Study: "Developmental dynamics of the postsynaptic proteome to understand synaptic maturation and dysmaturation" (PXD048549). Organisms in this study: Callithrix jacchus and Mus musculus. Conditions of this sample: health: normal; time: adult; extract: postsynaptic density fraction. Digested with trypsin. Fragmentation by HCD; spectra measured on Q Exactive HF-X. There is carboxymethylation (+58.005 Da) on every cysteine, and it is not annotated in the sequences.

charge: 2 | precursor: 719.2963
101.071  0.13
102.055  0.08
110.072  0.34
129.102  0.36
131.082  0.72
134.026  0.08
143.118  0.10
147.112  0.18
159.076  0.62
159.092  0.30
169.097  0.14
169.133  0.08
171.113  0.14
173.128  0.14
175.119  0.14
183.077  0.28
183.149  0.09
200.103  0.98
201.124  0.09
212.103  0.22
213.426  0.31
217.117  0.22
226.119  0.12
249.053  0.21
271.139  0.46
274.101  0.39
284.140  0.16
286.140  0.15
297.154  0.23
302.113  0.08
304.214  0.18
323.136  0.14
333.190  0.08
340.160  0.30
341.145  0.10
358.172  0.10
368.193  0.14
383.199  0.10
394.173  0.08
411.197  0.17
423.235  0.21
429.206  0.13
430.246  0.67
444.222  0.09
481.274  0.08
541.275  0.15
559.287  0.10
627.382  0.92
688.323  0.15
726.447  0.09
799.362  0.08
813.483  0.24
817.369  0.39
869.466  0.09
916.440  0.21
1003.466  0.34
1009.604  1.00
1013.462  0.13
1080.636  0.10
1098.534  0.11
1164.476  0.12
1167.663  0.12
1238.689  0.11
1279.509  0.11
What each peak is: y1 (147.112) | y2 (333.190) | y3 (430.246) | y4 (559.287) | y5 (688.323) | y6 (817.369) | y7 (916.440) | y8 (1003.466) | y9 (1164.476) | y10 (1279.509) | b2 (159.076) | b3 (274.101) | y1-H2O (129.102) | y4-H2O (541.275) | y6-H2O (799.362) | a2 (131.082) | immonium E (102.055) | immonium W (159.092)
Candidates, best first:
  SADCSVEEEPWK (99%)
Chemical formula: C60H88N14O25S
Calculated mass: 1436.5766 Da
Intensity explained: 34%
Backbone bonds with an ion: 10 of 11
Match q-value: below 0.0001
Measured neutral mass: 1436.578 Da
Residues whose order the peaks leave open: S1-A2
Likely co-fragmented peptide: AQASAPVSVPAQALK, charge 2, m/z 719.41; its peaks: b2 (200.103) | b3 (271.139) | b4 (358.172) | b5 (429.206) | y6 (627.382) | y7 (726.447) | y8 (813.483) | y10 (1009.604) | y11 (1080.636) | y12 (1167.663)